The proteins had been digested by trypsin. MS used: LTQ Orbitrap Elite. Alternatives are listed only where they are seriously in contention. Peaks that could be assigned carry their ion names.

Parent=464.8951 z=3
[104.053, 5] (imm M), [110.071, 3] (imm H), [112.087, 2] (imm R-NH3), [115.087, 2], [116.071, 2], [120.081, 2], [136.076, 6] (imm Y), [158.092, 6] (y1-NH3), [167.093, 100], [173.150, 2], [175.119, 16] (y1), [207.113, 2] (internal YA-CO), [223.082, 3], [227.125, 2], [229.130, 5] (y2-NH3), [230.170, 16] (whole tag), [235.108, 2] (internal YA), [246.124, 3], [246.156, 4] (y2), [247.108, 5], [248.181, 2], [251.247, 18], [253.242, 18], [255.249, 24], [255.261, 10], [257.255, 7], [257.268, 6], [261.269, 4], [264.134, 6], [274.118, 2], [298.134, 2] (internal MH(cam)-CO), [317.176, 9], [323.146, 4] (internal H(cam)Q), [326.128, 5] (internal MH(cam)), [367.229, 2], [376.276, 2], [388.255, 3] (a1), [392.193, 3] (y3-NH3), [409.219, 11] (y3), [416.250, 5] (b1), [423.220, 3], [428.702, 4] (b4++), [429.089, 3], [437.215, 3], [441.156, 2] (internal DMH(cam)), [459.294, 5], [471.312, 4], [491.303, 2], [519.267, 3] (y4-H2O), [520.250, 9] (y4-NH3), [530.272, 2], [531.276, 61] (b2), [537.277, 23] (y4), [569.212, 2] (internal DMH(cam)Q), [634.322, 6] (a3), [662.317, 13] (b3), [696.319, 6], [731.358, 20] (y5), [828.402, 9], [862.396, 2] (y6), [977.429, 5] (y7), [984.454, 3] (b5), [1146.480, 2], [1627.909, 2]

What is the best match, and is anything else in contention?
(tmt)-WDMH(cam)QYAR [high, 90%]

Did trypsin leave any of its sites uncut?
It has none.